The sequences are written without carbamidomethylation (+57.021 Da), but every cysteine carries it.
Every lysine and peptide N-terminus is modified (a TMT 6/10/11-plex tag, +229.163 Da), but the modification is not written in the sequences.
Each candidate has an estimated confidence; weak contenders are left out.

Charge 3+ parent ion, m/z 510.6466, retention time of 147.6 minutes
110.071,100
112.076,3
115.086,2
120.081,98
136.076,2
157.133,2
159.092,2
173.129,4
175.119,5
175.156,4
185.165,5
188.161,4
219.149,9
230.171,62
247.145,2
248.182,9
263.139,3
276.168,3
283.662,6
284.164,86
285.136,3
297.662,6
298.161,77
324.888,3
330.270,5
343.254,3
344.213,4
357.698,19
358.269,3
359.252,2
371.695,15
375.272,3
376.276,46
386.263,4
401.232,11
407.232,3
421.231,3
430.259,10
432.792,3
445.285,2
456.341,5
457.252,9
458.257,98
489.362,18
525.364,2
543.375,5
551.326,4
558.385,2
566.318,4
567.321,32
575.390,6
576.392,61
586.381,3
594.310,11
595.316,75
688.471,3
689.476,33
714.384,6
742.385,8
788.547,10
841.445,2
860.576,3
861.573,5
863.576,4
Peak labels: y1 +K 376.276; y2 +I 489.362; y3 +S 576.392; y4 +I 689.476; y5 +V 788.547; b1 +N 344.213; b2 +G 401.232; b3 +G 458.257; b4 +H 595.316; b4^2 298.161; b5 +F 742.385; b5^2 371.695; b6 +V 841.445; b6^2 421.231; y1-17 359.252; y3-18 558.385; y5-17^2 386.263; a3 430.259; a4 567.321; a5 714.384; internal FV-28 219.149; internal FV 247.145; internal HF 285.136; H immonium 110.071; F immonium 120.081; tag ion 230.171
First choice: NGGHFVISIK
How sure: firm
PTMs: only the fixed ones | Formula: C65[13C]8H118N16[15N]2O17 | Monoisotopic mass: 1528.9131 Da | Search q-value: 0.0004 | Protein: rRNA 2'-O-methyltransferase fibrillarin (Fbl, P35550) | Residues: 262-271 | Species: Mus musculus | Precursor neutral mass: 1528.918 Da | Order not fixed by the main ion series: none

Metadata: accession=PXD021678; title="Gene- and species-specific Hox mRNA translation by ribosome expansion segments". The specimen is from Mus musculus. The enzyme used for digestion was trypsin. These are HCD spectra acquired on LTQ Orbitrap Elite.